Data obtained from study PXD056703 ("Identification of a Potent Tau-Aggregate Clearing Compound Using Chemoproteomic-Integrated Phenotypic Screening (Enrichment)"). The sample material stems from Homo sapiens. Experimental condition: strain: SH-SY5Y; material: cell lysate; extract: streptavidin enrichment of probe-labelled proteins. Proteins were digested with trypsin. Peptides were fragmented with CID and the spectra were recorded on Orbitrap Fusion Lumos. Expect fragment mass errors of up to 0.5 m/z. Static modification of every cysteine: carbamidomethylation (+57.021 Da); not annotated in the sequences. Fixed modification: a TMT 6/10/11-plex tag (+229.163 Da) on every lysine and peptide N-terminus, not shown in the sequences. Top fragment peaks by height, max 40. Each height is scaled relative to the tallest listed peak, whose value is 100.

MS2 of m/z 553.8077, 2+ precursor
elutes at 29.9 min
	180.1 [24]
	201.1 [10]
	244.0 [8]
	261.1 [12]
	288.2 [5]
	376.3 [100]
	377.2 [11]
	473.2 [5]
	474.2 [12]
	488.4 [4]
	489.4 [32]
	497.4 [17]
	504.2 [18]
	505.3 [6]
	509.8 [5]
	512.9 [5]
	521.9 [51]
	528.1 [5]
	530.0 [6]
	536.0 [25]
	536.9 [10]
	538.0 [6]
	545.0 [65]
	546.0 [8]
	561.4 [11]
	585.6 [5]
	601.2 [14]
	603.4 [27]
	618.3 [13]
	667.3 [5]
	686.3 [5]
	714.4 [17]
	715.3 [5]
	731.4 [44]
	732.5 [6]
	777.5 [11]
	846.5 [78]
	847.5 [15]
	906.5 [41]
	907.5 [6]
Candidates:
  EMLESIR - moderate, 80%
Precursor neutral mass: 1105.601 Da
Fragment matches: 288.2 -> y(2), 473.2 -> b(2)-NH3, 504.2 -> y(4), 505.3 -> y(4)+i, 545.0 -> p-H2O^2, 603.4 -> b(3), 714.4 -> b(4)-H2O, 715.3 -> b(4)-H2O+i, 731.4 -> y(6)-NH3